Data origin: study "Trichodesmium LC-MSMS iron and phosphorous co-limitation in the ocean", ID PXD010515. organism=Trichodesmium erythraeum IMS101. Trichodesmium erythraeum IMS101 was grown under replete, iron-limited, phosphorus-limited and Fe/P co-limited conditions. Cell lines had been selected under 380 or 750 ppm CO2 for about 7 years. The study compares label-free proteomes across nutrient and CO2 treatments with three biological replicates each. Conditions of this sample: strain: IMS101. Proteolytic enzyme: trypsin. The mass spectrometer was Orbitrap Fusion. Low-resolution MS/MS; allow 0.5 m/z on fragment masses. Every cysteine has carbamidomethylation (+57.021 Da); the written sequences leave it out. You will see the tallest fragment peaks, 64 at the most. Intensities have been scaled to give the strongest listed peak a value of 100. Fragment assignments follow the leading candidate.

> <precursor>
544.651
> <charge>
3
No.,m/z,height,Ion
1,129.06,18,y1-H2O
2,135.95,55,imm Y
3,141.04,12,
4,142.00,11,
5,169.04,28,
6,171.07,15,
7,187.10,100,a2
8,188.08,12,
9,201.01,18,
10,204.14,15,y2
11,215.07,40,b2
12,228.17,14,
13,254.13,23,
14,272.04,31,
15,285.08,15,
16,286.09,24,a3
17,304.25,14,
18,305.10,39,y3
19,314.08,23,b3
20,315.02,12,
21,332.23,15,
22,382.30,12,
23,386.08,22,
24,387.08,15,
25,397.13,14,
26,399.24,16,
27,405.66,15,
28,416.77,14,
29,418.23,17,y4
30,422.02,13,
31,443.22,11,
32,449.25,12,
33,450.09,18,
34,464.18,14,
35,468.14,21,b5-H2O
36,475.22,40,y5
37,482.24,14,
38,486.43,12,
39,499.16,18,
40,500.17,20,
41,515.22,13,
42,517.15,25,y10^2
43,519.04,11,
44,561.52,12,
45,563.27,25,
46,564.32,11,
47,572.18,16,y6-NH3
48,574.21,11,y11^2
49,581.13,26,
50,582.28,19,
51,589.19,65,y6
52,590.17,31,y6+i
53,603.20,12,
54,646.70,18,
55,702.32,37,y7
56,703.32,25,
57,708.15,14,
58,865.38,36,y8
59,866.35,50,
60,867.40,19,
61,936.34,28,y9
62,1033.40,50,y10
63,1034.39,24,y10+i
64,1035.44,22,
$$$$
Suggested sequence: TLVATLPAYLNGLTGK (confidence 99%)
Chemical formula: C75H126N18O22
Calculated monoisotopic mass: 1630.9294 Da
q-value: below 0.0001
Species: Trichodesmium erythraeum